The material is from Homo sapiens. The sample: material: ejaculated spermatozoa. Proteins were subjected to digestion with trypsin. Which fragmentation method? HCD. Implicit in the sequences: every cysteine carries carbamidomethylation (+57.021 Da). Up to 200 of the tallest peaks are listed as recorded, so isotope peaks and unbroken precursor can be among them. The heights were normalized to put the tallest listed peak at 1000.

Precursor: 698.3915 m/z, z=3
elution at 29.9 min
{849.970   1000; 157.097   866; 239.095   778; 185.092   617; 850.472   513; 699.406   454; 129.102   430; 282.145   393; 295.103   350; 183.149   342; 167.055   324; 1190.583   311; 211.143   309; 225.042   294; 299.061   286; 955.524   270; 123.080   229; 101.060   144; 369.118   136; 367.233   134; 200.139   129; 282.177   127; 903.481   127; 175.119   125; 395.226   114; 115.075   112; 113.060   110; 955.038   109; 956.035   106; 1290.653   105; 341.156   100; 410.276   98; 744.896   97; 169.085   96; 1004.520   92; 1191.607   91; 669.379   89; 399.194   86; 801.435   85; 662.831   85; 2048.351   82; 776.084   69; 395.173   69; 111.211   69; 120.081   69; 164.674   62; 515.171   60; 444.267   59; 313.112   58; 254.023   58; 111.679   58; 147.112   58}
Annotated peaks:
175.119 y1 +R
903.481 y8
1004.520 y9 +T
1190.583 y11 +DA
744.896 y14++ +AKV
801.435 y15++ +L
849.970 y16++ +P
955.038 y18++ +PI
669.379 y19+++ +P
185.092 b2 +SP
282.145 b3 +P
395.226 b4 +I
157.097 a2
367.233 a4
282.177 internal PLA
410.276 internal PLAK
850.472 y16++ 13C
Candidates, best first:
* SPPIPLAKVDATAETDLAKR, 0.90
Chemical formula: C92H157N25O30 | Mass error: -0.1 ppm | Protein's organism: Homo sapiens | Precursor neutral mass: 2092.153 Da